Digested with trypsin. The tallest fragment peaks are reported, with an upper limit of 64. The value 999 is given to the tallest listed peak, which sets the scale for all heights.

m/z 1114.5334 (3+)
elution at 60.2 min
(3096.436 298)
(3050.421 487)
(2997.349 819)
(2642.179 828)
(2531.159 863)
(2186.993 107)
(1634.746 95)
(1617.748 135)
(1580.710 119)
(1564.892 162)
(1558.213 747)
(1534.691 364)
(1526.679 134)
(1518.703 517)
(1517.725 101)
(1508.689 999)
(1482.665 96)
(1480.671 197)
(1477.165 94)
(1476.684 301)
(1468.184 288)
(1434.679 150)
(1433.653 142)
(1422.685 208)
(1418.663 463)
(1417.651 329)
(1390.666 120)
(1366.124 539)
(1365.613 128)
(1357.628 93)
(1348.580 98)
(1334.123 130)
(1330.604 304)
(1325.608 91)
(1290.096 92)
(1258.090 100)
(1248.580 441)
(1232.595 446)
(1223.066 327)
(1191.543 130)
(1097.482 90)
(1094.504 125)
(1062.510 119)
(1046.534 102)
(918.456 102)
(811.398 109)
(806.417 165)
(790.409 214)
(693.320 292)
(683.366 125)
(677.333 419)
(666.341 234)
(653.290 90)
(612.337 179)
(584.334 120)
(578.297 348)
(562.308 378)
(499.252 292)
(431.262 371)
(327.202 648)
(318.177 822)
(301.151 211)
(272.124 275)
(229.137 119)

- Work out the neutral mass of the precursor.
  3340.578 Da, which is the difference m/z − 1.00728 multiplied by 3.

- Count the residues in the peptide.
  Residue count: 32.

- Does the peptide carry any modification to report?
  Yes, list oxidation on M17.

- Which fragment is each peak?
  y3+ +NGK: 318.177
y4+ +I: 431.262
y5+ +M: 562.308
y6+ +D: 677.333
y7+ +L: 790.409
y8+ +Q: 918.456
y9+ +Q: 1046.534
y11+ +GE: 1232.595
y13+ +GQ: 1417.651
y14+ +T: 1518.703
y20+: 2186.993
y24+: 2531.159
y26++ +AQ: 1365.613
b3+ +NIV: 327.202
b5+ +GD: 499.252
b6+ +L: 612.337
b7+ +A: 683.366
b27++: 1390.666
y3-NH3+: 301.151
y25-NH3+: 2642.179
y29-H2O+: 2997.349
y30-H2O+: 3096.436
b7-NH3+: 666.341
internal VGD: 272.124
y13+ 13C: 1418.663

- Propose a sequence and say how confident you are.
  {"NIVGDLAQSGSIGHNNM(ox)VTGQGEQQLDMINGK": "99%"}